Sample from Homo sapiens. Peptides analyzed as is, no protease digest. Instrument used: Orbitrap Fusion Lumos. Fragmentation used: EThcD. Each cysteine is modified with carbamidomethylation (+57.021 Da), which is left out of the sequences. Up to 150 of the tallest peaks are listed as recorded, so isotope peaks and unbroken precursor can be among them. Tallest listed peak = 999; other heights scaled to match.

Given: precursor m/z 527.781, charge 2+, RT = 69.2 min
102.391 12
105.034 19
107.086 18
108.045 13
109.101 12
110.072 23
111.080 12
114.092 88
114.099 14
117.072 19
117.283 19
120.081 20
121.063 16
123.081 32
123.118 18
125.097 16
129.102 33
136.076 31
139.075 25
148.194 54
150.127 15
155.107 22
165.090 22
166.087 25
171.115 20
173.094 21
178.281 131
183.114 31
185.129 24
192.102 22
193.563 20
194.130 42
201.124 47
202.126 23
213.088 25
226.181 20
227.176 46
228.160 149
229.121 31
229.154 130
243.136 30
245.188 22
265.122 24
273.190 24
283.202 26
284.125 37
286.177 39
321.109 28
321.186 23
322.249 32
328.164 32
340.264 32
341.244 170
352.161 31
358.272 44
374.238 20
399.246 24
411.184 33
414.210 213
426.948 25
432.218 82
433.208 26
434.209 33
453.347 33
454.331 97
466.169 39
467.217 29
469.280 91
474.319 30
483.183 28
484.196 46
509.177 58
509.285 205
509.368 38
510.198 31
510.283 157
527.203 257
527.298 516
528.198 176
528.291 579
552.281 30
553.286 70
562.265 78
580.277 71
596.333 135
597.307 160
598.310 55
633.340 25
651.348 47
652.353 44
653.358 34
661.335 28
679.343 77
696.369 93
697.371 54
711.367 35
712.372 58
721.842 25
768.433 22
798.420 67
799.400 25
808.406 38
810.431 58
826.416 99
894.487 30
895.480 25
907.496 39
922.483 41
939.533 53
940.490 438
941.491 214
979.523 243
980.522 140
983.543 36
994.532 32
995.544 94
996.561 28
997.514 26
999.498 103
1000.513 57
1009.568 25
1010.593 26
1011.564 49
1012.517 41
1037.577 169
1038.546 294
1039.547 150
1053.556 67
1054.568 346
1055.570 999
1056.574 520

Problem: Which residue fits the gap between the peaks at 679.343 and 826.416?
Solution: Taking the difference yields 147.073, in agreement with phenylalanine (F), residue mass 147.068.

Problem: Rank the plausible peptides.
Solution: EVVDHVFPL (confident, 99%)

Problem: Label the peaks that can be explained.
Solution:
940.490 → c8+
1054.568 → precursor+
941.491 → c8+ isotope
597.307 → c5+
596.333 → z5+
229.154 → y2+
826.416 → b7+
696.369 → c6+
114.092 → y1-H2O+
562.265 → b5-H2O+
679.343 → b6+
580.277 → b5+
798.420 → a7+
810.431 → z7+
712.372 → z6+H+
598.310 → c5+ isotope
697.371 → c6+ isotope
651.348 → a6+
201.124 → a2+
907.496 → y8-H2O+
808.406 → b7-H2O+
711.367 → z6+
229.121 → b2+
352.161 → VDH internal
552.281 → a5+
661.335 → b6-H2O+
110.072 → immonium H
120.081 → immonium F

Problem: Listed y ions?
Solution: y2.